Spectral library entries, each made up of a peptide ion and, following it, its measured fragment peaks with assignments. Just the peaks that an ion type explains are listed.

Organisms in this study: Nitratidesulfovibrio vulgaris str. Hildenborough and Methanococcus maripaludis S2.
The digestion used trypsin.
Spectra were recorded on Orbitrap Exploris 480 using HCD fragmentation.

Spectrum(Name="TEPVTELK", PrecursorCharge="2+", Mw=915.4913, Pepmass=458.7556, mzs=np.array([102.055, 129.103, 130.087, 147.113, 169.134, 173.129, 197.129, 201.124, 203.103, 213.087, 231.099, 260.198, 280.167, 298.178, 334.704, 343.709, 371.230, 389.242, 399.224, 409.207, 427.220, 490.290, 540.305, 589.357, 668.401, 686.411, 797.448, 815.459]), intensities=np.array([3, 7, 2, 7, 11, 4, 7, 1, 71, 2, 32, 13, 2, 5, 2, 57, 2, 4, 2, 4, 22, 28, 11, 15, 3, 100, 1, 1]), assignment=["imm. E", "y1-H2O", "y1-NH3", "y1", "PV-CO internal", "VT-CO internal", "PV internal", "VT internal", "a2", "b2-H2O", "b2", "y2", "PVT-H2O internal", "PVT internal", "y6-H2O 2+", "y6 2+", "y3-H2O", "y3", "y7-H2O 2+", "b4-H2O", "b4", "y4", "PVTEL internal", "y5", "y6-H2O", "y6", "y7-H2O", "y7"])
How sure: firm, 99%

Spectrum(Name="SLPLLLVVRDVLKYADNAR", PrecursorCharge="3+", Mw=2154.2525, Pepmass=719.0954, mzs=np.array([136.076, 173.129, 183.150, 201.123, 211.145, 298.173, 324.230, 355.166, 360.200, 411.263, 419.217, 437.311, 475.230, 506.339, 525.288, 546.265, 652.388, 709.329, 710.394, 759.924, 807.962, 816.464, 837.423, 864.509, 873.010, 929.553, 950.511, 969.552, 978.080, 1318.837]), intensities=np.array([2, 35, 12, 13, 14, 3, 7, 3, 6, 3, 6, 3, 3, 4, 2, 6, 100, 20, 11, 24, 3, 36, 8, 3, 49, 21, 4, 5, 78, 4]), assignment=["imm. Y", "a2", "LP-CO internal", "b2", "LP internal", "b3", "LPL internal", "y6 2+", "y3", "b4", "y7 2+", "LPLL internal", "y4", "b5-H2O", "y9 2+", "y5", "y17 3+", "y6", "y12 2+", "y13 2+", "y14-NH3 2+", "y14 2+", "y7", "y15-NH3 2+", "y15 2+", "y16 2+", "y8", "y17-NH3 2+", "y17 2+", "b12"])
How sure: firm, 99%

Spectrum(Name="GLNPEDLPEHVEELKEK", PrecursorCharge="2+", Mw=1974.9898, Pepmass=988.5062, mzs=np.array([129.102, 143.118, 171.113, 212.103, 227.103, 258.145, 276.156, 285.156, 342.130, 404.251, 455.215, 494.225, 511.255, 517.336, 608.267, 609.252, 619.324, 626.279, 646.381, 675.867, 711.370, 721.336, 722.335, 733.384, 739.363, 775.421, 837.424, 846.430, 874.491, 894.943, 903.453, 915.453, 915.951, 979.497, 979.996, 1011.550, 1140.585, 1201.593, 1219.639, 1237.645, 1330.631, 1350.730, 1465.760, 1572.767, 1691.865]), intensities=np.array([13, 17, 16, 4, 8, 8, 14, 18, 35, 15, 15, 5, 5, 13, 7, 9, 7, 16, 10, 7, 5, 9, 13, 7, 23, 13, 10, 99, 9, 9, 30, 8, 10, 12, 23, 15, 5, 7, 5, 100, 5, 22, 11, 6, 14]), assignment=["y1-H2O", "a2", "b2", "NP internal", "PE internal", "y2-H2O", "y2", "b3", "PED internal", "y3", "PEDL internal", "b5-NH3", "b5", "y4", "b6-H2O", "b6-NH3", "y10 2+", "b6", "y5", "y11 2+", "a7", "b13-H2O 2+", "b7-NH3", "y12 2+", "b7", "y6", "y14-H2O 2+", "y14 2+", "y7", "y15-NH3 2+", "y15 2+", "b16 2+", "b16 2+ isotope", "precursor-H2O 2+", "precursor-NH3 2+", "y8", "y9", "b11", "y10-H2O", "y10", "b12", "y11", "y12", "b14", "y14"])
How sure: firm, 99%

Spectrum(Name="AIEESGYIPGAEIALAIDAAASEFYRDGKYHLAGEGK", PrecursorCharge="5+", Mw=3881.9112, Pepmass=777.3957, mzs=np.array([136.076, 155.082, 157.134, 185.129, 204.135, 226.119, 229.119, 256.167, 258.109, 300.157, 308.125, 314.173, 355.163, 371.194, 443.218, 461.238, 468.247, 530.286, 539.286, 587.267, 666.996, 690.677, 711.380, 722.338, 729.018, 732.324, 750.334, 766.714, 790.395, 820.912, 828.093, 835.425, 851.773, 852.100, 863.418, 885.440, 928.955, 964.473, 999.992, 1007.522, 1035.513, 1084.029, 1093.031, 1149.573, 1185.091, 1217.574, 1241.636, 1277.156]), intensities=np.array([18, 11, 80, 57, 13, 15, 10, 14, 9, 16, 11, 16, 54, 12, 10, 11, 29, 13, 32, 12, 12, 15, 8, 15, 28, 14, 53, 43, 38, 9, 24, 8, 15, 28, 52, 10, 34, 44, 43, 55, 39, 9, 100, 40, 44, 21, 20, 23]), assignment=["imm. Y", "PG internal", "a2", "b2", "y2", "PGA internal", "ID internal", "ALA internal", "GAE internal", "AID internal", "SGY internal", "b3", "PGAE internal", "GAEI internal", "b4", "y5", "PGAEI internal", "y10 2+", "PGAEIA internal", "b6", "y18 3+", "y19 3+", "y7", "a7", "y20 3+", "b7-H2O", "b7", "y21 3+", "y22 3+", "y14 2+", "y23 3+", "a8", "y24 3+", "y24 3+ isotope", "b8", "y15 2+", "y16 2+", "y17 2+", "y18 2+", "y29 3+", "y19 2+", "y20-H2O 2+", "y20 2+", "y21 2+", "y22 2+", "b12", "y23 2+", "y24 2+"])
How sure: firm, 99%

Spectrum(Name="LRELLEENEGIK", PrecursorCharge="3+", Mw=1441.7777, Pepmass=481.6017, mzs=np.array([102.055, 129.102, 130.087, 147.113, 200.122, 215.141, 226.083, 241.082, 243.135, 244.092, 253.166, 256.664, 259.095, 260.198, 270.194, 299.209, 301.115, 317.219, 371.242, 399.236, 428.252, 430.155, 446.263, 484.325, 512.320, 543.275, 560.306, 597.408, 625.405, 671.339, 672.326, 689.348, 726.452, 754.447, 800.379, 818.391, 883.488, 931.479, 1183.599]), intensities=np.array([24, 4, 5, 14, 3, 2, 3, 4, 3, 5, 3, 2, 1, 4, 2, 27, 5, 16, 5, 22, 5, 2, 8, 21, 100, 4, 23, 13, 49, 10, 4, 38, 3, 20, 22, 41, 4, 3, 1]), assignment=["imm. E", "y1-H2O", "y1-NH3", "y1", "b3 2+", "EL-CO internal", "EN-H2O internal", "EE-H2O internal", "EL internal", "EN internal", "b2-NH3", "b4 2+", "EE internal", "y2", "b2", "y3-H2O", "NEG internal", "y3", "a3", "b3", "y4-H2O", "ENEG internal", "y4", "a4", "b4", "y5-NH3", "y5", "a5", "b5", "y6-H2O", "y6-NH3", "y6", "a6", "b6", "y7-H2O", "y7", "b7", "y8", "b10"])
How sure: firm, 99%